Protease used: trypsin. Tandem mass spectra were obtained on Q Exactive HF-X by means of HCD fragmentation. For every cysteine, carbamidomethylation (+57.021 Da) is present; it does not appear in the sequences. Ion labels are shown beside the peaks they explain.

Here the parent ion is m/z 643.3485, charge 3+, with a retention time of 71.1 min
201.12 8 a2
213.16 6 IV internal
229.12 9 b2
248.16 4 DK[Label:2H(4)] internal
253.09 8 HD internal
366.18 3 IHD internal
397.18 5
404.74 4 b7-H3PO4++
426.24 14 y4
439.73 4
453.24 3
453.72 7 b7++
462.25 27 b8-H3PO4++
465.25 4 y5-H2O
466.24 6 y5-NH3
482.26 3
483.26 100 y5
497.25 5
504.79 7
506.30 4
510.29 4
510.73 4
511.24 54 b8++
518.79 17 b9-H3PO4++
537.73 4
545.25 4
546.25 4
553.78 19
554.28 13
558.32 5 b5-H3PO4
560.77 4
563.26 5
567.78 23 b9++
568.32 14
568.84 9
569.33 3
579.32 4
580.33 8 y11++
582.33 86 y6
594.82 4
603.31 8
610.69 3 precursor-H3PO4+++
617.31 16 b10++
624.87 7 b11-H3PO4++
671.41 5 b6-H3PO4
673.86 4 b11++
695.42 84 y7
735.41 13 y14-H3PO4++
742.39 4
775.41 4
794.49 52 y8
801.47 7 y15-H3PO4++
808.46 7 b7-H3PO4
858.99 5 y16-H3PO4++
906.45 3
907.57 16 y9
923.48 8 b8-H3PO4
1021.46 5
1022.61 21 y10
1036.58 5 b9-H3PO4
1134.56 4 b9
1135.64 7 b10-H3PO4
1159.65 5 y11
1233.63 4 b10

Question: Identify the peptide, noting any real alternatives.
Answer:
* LDK[Label:2H(4)]S[Phospho]QIHDIVLVGGSTR[Label:13C(6)] (prob. 99%)

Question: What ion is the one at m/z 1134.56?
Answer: The signal at m/z 1134.56 corresponds to b9, namely the first 9 residues (LDKSQIHDI), charge 1+.

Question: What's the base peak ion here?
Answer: That peak, m/z 483.26, is y5: the last 5 residues (GGSTR), charge 1+.

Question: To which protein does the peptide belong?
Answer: Heat shock cognate 71 kDa protein (HSPA8, P11142), residues 326 to 342.